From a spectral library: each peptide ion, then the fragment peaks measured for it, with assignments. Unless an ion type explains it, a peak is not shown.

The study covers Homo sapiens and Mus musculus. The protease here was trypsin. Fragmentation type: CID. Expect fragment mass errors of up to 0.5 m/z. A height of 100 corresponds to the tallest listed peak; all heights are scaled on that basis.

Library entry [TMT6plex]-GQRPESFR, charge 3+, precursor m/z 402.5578
• 175.1 ... 27 "y1"
• 286.1 ... 84 "b3^2"
• 318.2 ... 40 "y5^2"
• 334.6 ... 9 "b4^2"
• 409.1 ... 33 "y3"
• 410.0 ... 8 "y3 isotope"
• 415.1 ... 31 "b2"
• 416.3 ... 6 "b2 isotope"
• 442.7 ... 37 "b6^2"
• 516.4 ... 100 "b7^2"
• 538.2 ... 21 "y4"
• 554.1 ... 33 "b3-NH3"
• 635.2 ... 95 "y5"
• 636.4 ... 25 "y5 isotope"
Conf.: very high, 99%